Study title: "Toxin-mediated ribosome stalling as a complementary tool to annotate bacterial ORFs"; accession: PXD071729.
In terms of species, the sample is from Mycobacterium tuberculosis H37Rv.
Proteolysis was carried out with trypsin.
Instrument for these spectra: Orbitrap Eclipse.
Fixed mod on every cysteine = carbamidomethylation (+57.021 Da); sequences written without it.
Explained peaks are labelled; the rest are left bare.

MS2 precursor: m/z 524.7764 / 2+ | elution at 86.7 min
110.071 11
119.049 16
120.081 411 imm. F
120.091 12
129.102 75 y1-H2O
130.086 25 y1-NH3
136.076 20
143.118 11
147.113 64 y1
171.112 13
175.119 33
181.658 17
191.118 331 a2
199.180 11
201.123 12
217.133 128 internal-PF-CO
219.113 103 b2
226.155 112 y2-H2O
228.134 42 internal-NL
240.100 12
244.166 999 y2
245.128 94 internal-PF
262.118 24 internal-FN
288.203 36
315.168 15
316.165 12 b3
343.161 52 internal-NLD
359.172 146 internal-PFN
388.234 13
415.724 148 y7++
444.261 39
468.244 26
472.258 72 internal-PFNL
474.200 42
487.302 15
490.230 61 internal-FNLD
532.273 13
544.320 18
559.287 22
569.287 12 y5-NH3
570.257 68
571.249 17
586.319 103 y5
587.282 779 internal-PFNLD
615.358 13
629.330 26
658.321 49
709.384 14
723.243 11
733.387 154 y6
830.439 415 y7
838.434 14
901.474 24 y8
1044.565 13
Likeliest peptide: FAPFNLDPK
P(correct): 99%
Not ruled out: none in contention
Elemental formula: C51H73N11O13
Calculated mass: 1047.5389 Da
Share of listed intensity explained: 87%
Bond coverage: 6 of 8
Precursor neutral mass: 1047.538 Da
Order taken from the database: N5-D7